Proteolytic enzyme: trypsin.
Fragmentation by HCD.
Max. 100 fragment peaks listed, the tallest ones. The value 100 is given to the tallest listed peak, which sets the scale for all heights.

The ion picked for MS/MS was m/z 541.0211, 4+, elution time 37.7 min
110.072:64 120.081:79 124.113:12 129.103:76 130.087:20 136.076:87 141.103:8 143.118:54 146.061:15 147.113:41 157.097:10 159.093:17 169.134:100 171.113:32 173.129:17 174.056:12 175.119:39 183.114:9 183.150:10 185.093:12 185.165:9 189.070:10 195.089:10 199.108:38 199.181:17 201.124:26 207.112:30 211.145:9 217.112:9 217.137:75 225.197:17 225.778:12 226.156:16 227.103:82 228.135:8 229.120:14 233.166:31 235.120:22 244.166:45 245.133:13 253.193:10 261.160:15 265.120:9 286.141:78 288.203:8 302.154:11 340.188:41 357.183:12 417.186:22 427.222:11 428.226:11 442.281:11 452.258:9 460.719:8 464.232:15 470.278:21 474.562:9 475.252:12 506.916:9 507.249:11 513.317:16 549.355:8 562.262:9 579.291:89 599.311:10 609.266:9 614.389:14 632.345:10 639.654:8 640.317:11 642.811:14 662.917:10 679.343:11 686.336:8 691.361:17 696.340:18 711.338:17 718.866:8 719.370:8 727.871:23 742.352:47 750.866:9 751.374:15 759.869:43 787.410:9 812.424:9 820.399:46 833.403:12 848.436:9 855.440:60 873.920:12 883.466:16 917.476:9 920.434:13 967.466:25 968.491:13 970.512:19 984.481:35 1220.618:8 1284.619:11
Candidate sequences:
#1 IMGLDLPHGGHLSHGFM(ox)TPK - 0.99
Modified residues: oxidation on M17
Chemical formula: C96H149N27O26S2
Monoisotopic mass: 2160.0609 Da
Precursor mass error: -2.6 ppm
Bond coverage: 11 of 19
Annotation: 147.113 y1, 244.166 y2, 696.340 y6, 833.403 y7, 920.434 y8, 460.719 y8²⁺, 1284.619 y12, 642.811 y12²⁺, 711.338 y13²⁺, 474.562 y13³⁺, 759.869 y14²⁺, 506.916 y14³⁺, 873.920 y16²⁺, 639.654 y18³⁺, 245.133 b2, 302.154 b3, 129.103 y1-H2O, 130.087 y1-NH3, 226.156 y2-H2O, 632.345 y6-CH4SO, 1220.618 y12-CH4SO, 679.343 y13-CH4SO²⁺, 727.871 y14-CH4SO²⁺, 750.866 y14-H2O²⁺, 217.137 a2, 286.141 int. GLD, 110.072 immonium H, 120.081 immonium F, 507.249 y14³⁺ iso1, 751.374 y14-H2O²⁺ iso1